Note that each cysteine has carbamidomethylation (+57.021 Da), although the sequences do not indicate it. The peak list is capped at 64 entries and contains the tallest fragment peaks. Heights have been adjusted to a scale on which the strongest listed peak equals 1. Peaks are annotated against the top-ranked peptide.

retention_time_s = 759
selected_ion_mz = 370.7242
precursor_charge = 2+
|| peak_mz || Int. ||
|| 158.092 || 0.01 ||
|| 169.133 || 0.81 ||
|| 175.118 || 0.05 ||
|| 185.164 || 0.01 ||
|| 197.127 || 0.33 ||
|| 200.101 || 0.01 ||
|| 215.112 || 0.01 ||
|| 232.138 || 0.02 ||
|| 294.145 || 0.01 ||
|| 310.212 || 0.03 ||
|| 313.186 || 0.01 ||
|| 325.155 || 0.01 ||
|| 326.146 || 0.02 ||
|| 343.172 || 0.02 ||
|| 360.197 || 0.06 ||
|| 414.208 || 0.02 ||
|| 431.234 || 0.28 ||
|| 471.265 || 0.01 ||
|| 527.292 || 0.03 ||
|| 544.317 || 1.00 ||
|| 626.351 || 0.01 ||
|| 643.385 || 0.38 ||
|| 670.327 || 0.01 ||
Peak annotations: 175.12 -> y1 +R, 232.14 -> y2 +G, 360.20 -> y3 +Q, 431.23 -> y4 +A, 544.32 -> y5 +L, 643.39 -> y6 +V, 197.13 -> b2 +PV, 310.21 -> b3 +L, 158.09 -> y1-NH3, 215.11 -> y2-NH3, 343.17 -> y3-NH3, 414.21 -> y4-NH3, 527.29 -> y5-NH3, 169.13 -> a2, 200.10 -> int. AQ, 313.19 -> int. LAQ
Candidate sequences:
1) PVLAQGR, 0.99
PTMs: none; Elemental formula: C32H57N11O9; Precursor mass error: -0.3 ppm; Share of listed intensity explained: 97%; Cleavages seen: 6 of 6; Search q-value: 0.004; Protein: Probable clathrin heavy chain 1 (chc-1, P34574); Protein positions: 436-442; Organism: Caenorhabditis elegans; Order taken from the database: none

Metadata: The biological material was derived from Caenorhabditis elegans. Peptides were generated by digestion with trypsin. Fragment spectra were generated by HCD and measured on Orbitrap Exploris 480.